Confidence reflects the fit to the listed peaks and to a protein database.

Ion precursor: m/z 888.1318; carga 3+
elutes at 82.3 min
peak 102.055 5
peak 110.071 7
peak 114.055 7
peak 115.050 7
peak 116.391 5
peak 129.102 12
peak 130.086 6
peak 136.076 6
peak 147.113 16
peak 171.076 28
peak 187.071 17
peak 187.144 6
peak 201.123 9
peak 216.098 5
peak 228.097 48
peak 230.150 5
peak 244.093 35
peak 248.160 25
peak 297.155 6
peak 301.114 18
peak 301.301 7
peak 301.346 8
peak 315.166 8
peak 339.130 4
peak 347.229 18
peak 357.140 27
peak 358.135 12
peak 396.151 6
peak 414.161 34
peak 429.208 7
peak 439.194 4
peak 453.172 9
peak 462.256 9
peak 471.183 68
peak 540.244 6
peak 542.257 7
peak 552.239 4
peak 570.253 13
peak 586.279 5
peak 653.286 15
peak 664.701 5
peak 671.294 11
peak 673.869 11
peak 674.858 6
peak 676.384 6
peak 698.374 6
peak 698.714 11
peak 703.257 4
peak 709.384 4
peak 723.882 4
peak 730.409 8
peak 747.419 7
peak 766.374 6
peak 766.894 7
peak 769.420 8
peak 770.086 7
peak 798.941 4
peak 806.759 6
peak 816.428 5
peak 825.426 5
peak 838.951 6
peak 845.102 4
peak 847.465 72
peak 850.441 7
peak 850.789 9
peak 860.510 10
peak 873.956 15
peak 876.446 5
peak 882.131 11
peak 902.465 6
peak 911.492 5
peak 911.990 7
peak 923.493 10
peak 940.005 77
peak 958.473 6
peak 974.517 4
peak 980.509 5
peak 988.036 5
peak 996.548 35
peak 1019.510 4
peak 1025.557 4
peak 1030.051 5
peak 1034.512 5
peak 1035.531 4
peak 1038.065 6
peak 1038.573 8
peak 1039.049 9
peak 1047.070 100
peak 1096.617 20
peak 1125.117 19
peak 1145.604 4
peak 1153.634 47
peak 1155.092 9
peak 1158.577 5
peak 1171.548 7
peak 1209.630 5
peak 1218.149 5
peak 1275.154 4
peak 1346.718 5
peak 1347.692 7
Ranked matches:
#1 [Acetyl]-AGGEGGVTLGQPHLSRQDLATLDVTK | very strong
Matched intensity: 78% | Cleavages seen: 21 of 25 | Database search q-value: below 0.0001 | Source protein: Eukaryotic translation initiation factor 2 subunit 3, X-linked (Eif2s3x, Q9Z0N1) | Location: 2-27 | Species: Mus musculus | Precursor neutral mass: 2661.374 Da | Residues the ladder does not order: S15-D18, T21-L22
Ions assigned:
147.113,y1 +K
248.160,y2 +T
347.229,y3 +V
462.256,y4 +D
676.384,y6 +TL
747.419,y7 +A
860.510,y8 +L
1346.718,y12
673.869,y12++
730.409,y13++ +L
798.941,y14++ +H
847.465,y15++ +P
911.492,y16++ +Q
940.005,y17++ +G
996.548,y18++ +L
1047.070,y19++ +T
1096.617,y20++ +V
1125.117,y21++ +G
1153.634,y22++ +G
1218.149,y23++ +E
1275.154,y25++ +GG
114.055,b1 +[Acetyl]-A
171.076,b2 +G
228.097,b3 +G
357.140,b4 +E
414.161,b5 +G
471.183,b6 +G
570.253,b7 +V
671.294,b8 +T
958.473,b19++
1158.577,b23++
129.102,y1-H2O
130.086,y1-NH3
230.150,y2-H2O
838.951,y15-NH3++
988.036,y18-NH3++
1038.065,y19-H2O++
1209.630,y23-NH3++
339.130,b4-H2O
396.151,b5-H2O
453.172,b6-H2O
552.239,b7-H2O
653.286,b8-H2O
766.374,b9-H2O
1035.531,b21-H2O++
542.257,a7
882.131,parent-H2O+++
115.050,internal GG
187.071,internal GE
201.123,internal VT
216.098,internal QD-CO
244.093,internal QD
301.114,internal GGEG
315.166,internal GGVT
102.055,imm. E
110.071,imm. H
911.990,y16++ M+1
1038.573,y19-H2O++ M+1

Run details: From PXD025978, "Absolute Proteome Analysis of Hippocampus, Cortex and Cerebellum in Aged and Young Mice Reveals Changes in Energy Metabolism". The sample was sourced from Mus musculus. Experimental condition: strain: C57BL/10J; extract: SDS lysate, MED FASP LysC and trypsin digest. The proteins underwent trypsin digestion. Measured on Q Exactive HF (HCD).